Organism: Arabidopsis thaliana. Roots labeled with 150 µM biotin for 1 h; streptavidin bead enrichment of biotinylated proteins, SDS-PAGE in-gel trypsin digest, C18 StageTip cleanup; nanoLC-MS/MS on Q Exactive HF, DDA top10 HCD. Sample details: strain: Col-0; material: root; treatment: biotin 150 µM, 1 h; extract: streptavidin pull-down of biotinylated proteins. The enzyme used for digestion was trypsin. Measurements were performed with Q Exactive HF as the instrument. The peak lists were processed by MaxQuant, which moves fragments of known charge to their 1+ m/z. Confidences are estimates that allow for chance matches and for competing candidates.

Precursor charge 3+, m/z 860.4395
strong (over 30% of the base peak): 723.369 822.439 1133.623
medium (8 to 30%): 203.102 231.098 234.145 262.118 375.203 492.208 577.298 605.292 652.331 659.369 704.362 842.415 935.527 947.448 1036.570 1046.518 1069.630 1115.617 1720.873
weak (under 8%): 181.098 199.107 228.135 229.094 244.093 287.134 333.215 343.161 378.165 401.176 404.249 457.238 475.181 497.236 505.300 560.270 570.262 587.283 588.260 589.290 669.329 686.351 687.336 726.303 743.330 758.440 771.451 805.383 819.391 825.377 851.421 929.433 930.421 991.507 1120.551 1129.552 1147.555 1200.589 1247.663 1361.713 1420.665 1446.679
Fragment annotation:
234.145 → y2 +SK
333.215 → y3 +V
404.249 → y4 +A
505.300 → y5 +T
652.331 → y6 +M[+15.9949]
723.369 → y7 +A
822.439 → y8 +V
935.527 → y9 +L
1036.570 → y10 +T
1133.623 → y11 +P
1247.663 → y12 +N
1361.713 → y13 +N
231.098 → b2 +TE
378.165 → b3 +F
492.208 → b4 +N
605.292 → b5 +L
704.362 → b6 +V
819.391 → b7 +D
947.448 → b9 +GA
1046.518 → b10 +V
1147.555 → b11 +T
1446.679 → b14 +ANN
659.369 → y7-CH4SO
758.440 → y8-CH4SO
1069.630 → y11-CH4SO
1115.617 → y11-H2O
475.181 → b4-NH3
587.283 → b5-H2O
588.260 → b5-NH3
686.351 → b6-H2O
687.336 → b6-NH3
929.433 → b9-H2O
930.421 → b9-NH3
1129.552 → b11-H2O
1200.589 → b12-H2O
203.102 → a2
577.298 → a5
181.098 → int(PT-H2O)
199.107 → int(PT)
228.135 → int(NL)
229.094 → int(NN)
244.093 → int(DGA)
262.118 → int(FN)
287.134 → int(TAN)
343.161 → int(VDGA)
375.203 → int(FNL)
401.176 → int(TANN)
Match: TEFNLVDGAVTANNPTLVAM[+15.9949]TAVSK
Conf.: 99%
Next best: n/a
Molecular formula: C111H183N29O39S
Order taken from the database: T1-E2, G8-A9, S24-K25